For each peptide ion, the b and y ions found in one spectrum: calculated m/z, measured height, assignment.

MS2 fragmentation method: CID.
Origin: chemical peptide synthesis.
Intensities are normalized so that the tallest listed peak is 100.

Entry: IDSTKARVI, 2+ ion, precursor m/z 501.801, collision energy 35
  229.118 8% [b2]
  293.705 3% [y5++]
  308.669 1% [b6++]
  316.150 3% [b3]
  344.229 8% [y6++]
  387.271 21% [y3]
  387.745 100% [y7++]
  417.198 3% [b4]
  436.253 67% [b8++]
  445.259 74% [y8++]
  458.309 37% [y4]
  545.293 2% [b5]
  586.404 13% [y5]
  616.330 2% [b6]
  687.451 9% [y6]
  772.431 2% [b7]
  774.483 15% [y7]
  871.500 4% [b8]
  889.510 5% [y8]

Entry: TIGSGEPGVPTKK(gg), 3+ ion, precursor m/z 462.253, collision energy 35
  215.139 16% [b2]
  261.156 1% [y1]
  272.160 1% [b3]
  294.179 98% [y4++]
  343.713 2% [y5++]
  359.193 1% [b4]
  420.751 9% [y7++]
  490.298 2% [y3]
  513.783 3% [y9++]
  545.257 6% [b6]
  557.299 2% [y10++]
  585.809 100% [y11++]
  587.351 93% [y4]
  699.331 26% [b8]
  798.399 21% [b9]
  840.494 2% [y7]

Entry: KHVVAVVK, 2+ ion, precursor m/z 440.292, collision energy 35
  266.161 2% [b2]
  376.245 100% [y7++]
  416.287 1% [y4]
  515.355 3% [y5]
  535.335 1% [b5]
  614.424 7% [y6]
  733.472 2% [b7]
  751.482 21% [y7]

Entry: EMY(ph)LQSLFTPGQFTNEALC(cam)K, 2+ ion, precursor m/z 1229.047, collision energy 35
  491.265 2% [y4]
  504.120 4% [b3]
  617.204 1% [b4]
  620.307 1% [y5]
  734.350 4% [y6]
  745.263 3% [b5]
  832.295 3% [b6]
  835.398 3% [y7]
  856.919 2% [y15++]
  920.949 6% [y16++]
  945.379 7% [b7]
  982.466 9% [y8]
  1092.447 19% [b8]
  1099.005 3% [y18++]
  1110.525 20% [y9]
  1164.526 2% [y19++]
  1167.546 7% [y10]
  1193.495 20% [b9]
  1264.599 100% [y11]
  1290.548 2% [b10]
  1347.569 6% [b11]
  1365.647 55% [y12]
  1475.628 1% [b12]
  1512.715 24% [y13]
  1622.696 1% [b13]
  1625.799 7% [y14]
  1712.831 11% [y15]
  1723.744 2% [b14]
  1840.890 2% [y16]

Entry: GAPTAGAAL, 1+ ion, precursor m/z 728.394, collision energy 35
  226.119 1% [b3]
  327.166 2% [b4]
  398.203 9% [b5]
  402.235 5% [y5]
  455.225 9% [b6]
  526.262 53% [b7]
  597.299 100% [b8]
  600.335 22% [y7]

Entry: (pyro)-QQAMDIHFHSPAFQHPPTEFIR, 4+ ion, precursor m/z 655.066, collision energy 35
  240.098 11% [b2]
  288.203 1% [y2]
  311.135 29% [b3]
  381.711 6% [y6++]
  404.176 2% [b7++]
  430.237 83% [y7++]
  435.271 4% [y3]
  442.175 5% [b4]
  480.586 22% [y12+++]
  498.767 6% [y8++]
  509.597 9% [y13+++]
  541.245 1% [b14+++]
  546.240 14% [b9++]
  555.283 5% [y14+++]
  557.202 10% [b5]
  562.796 2% [y9++]
  564.314 4% [y4]
  586.932 6% [b15+++]
  589.756 37% [b10++]
  604.306 12% [y15+++]
  619.283 3% [b16+++]
  636.330 13% [y10++]
  638.282 9% [b11++]
  665.362 4% [y5]
  670.286 2% [b6]
  671.849 3% [y11++]
  673.801 2% [b12++]
  685.316 2% [b18+++]
  720.375 100% [y12++]
  726.029 67% [y18+++]
  728.330 4% [b19+++]
  747.335 4% [b13++]
  762.414 16% [y6]
  763.891 31% [y13++]
  769.709 38% [y19+++]
  777.353 4% [b20+++]
  793.388 42% [y20+++]
  807.345 5% [b7]
  811.364 12% [b14++]
  815.048 2% [b21+++]
  832.421 16% [y14++]
  836.074 1% [y21+++]
  859.467 27% [y7]
  879.894 30% [b15++]
  905.955 10% [y15++]
  954.414 3% [b8]
  996.526 7% [y8]
  1091.473 3% [b9]
  1165.526 1% [b20++]
  1178.505 3% [b10]

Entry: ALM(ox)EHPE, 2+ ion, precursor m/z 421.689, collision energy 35
  185.128 25% [b2]
  245.113 14% [y2]
  299.636 5% [b5++]
  329.629 27% [y5++]
  332.164 9% [b3]
  382.172 5% [y3]
  386.171 23% [y6++]
  461.206 2% [b4]
  511.215 32% [y4]
  598.265 11% [b5]
  658.250 100% [y5]
  771.334 1% [y6]

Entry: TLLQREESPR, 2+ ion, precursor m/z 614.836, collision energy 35
  175.119 4% [y1]
  215.139 8% [b2]
  272.172 15% [y2]
  328.223 4% [b3]
  359.204 70% [y3]
  371.216 1% [b6++]
  387.199 7% [y6++]
  435.738 3% [b7++]
  451.228 7% [y7++]
  456.282 7% [b4]
  479.254 26% [b8++]
  488.246 53% [y4]
  507.770 25% [y8++]
  527.780 11% [b9++]
  564.312 71% [y9++]
  741.425 48% [b6]
  773.390 3% [y6]
  870.468 100% [b7]
  901.449 3% [y7]
  957.500 30% [b8]
  1014.533 3% [y8]
  1054.553 5% [b9]